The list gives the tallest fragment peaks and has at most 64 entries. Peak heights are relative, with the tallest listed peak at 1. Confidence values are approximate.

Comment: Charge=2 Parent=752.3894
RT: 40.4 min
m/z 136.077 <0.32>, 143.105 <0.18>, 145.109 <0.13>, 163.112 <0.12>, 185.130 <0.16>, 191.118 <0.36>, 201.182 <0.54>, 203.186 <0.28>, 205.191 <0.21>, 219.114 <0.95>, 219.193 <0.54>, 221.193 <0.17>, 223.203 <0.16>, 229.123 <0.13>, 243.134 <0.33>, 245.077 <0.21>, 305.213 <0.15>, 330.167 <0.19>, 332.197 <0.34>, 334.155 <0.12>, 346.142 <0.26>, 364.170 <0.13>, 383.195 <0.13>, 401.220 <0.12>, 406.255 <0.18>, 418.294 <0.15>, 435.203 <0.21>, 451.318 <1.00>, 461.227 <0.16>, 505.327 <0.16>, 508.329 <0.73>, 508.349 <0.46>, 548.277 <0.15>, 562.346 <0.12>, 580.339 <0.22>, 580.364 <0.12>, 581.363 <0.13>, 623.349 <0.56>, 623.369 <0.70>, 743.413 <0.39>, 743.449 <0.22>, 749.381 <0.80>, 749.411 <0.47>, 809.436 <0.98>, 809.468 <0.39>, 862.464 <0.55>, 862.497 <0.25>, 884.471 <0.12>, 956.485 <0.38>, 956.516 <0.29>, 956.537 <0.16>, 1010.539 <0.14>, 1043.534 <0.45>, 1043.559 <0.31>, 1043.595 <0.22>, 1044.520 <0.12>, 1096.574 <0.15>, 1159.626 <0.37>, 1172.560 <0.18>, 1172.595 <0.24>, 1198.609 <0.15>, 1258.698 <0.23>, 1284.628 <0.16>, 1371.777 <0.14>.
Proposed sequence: FALESFWDGK[iTRAQ8plex] (confidence 0.99)
Intensity explained: 33%
Backbone bonds with an ion: 8 of 9
Precursor neutral mass: 1502.764 Da
Explained peaks: 451.318 = y1 | 508.349 = y2 | 623.369 = y3 | 809.436 = y4 | 956.516 = y5 | 1043.534 = y6 | 1172.595 = y7 | 219.114 = b2 | 332.197 = b3 | 548.277 = b5 | 191.118 = a2 | 330.167 = int(LES) | 305.213 = whole tag

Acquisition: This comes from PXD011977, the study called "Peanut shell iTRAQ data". The sample was taken from Arachis hypogaea. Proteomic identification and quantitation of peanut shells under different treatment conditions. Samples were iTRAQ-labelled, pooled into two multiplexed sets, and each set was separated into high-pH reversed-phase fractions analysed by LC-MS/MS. Sample conditions: run type: fraction series; material: shell; extract: high-pH reversed-phase peptide fraction; itraq channels: mixed treatment conditions. The enzyme used for digestion was trypsin. Spectra were acquired on TripleTOF 5600.